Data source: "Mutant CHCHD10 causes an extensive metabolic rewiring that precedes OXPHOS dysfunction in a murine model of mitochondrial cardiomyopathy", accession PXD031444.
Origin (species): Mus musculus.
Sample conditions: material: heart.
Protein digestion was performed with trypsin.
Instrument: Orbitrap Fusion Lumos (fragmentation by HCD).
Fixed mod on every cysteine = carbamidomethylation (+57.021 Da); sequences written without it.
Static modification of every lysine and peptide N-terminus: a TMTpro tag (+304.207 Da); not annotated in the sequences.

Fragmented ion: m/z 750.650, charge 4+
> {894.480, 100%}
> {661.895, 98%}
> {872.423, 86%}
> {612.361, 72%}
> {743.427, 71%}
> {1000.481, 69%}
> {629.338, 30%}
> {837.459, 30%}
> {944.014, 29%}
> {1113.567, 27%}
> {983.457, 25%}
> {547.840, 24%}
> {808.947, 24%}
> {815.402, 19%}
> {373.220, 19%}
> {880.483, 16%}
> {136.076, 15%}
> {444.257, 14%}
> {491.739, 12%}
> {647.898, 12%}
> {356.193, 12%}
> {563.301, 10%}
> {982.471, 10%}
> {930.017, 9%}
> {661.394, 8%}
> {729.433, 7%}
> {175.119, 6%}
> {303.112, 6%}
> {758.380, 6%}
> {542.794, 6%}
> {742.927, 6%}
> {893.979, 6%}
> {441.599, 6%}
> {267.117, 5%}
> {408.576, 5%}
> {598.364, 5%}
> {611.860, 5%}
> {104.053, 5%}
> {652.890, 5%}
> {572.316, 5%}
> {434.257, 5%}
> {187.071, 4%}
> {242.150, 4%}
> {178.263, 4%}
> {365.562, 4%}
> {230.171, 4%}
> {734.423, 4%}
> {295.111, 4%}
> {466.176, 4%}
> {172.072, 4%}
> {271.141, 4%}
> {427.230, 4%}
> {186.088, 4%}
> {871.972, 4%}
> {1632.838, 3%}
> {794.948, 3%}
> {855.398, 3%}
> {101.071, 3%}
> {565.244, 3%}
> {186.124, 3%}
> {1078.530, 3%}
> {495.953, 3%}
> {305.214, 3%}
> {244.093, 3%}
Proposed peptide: EEVKEVYMGNVIQGGEGQAPTR
Reliability: almost certain
Modifications: only the fixed ones
Chemical formula: C117[13C]14H213N31[15N]4O42S
Monoisotopic mass: 2998.5679 Da
Intensity explained: 88%
Backbone bonds with an ion: 19 of 21
Source protein: Acetyl-CoA acetyltransferase, mitochondrial (Acat1, Q8QZT1)
Position in protein: 81-102
Order not fixed by the main ion series: V3-K4, P20-T21
Matched peaks: {"immonium Q": 101.07, "immonium M": 104.05, "immonium Y": 136.08, "internal GN": 172.07, "y1": 175.12, "internal QG": 186.09, "internal GE": 187.07, "internal IQ": 242.15, "internal GGE": 244.09, "internal YM-CO": 267.12, "internal GNV": 271.14, "internal YM": 295.11, "internal MGN": 303.11, "tag ion": 305.21, "y3-NH3": 356.19, "y3": 373.22, "y4-NH3": 427.23, "b1": 434.26, "y4": 444.26, "internal YMGN": 466.18, "y10-H2O^2": 491.74, "b4^2": 547.84, "b2": 563.30, "y5": 572.32, "b5^2": 612.36, "y6": 629.34, "b6-H2O^2": 652.89, "b6^2": 661.90, "b7-H2O^2": 734.42, "b7^2": 743.43, "y7": 758.38, "b8^2": 808.95, "y8": 815.40, "b9^2": 837.46, "y9-NH3": 855.40, "y9": 872.42, "b10^2": 894.48, "b11^2": 944.01, "y10-H2O": 982.47, "y10-NH3": 983.46, "y10": 1000.48, "y11": 1113.57}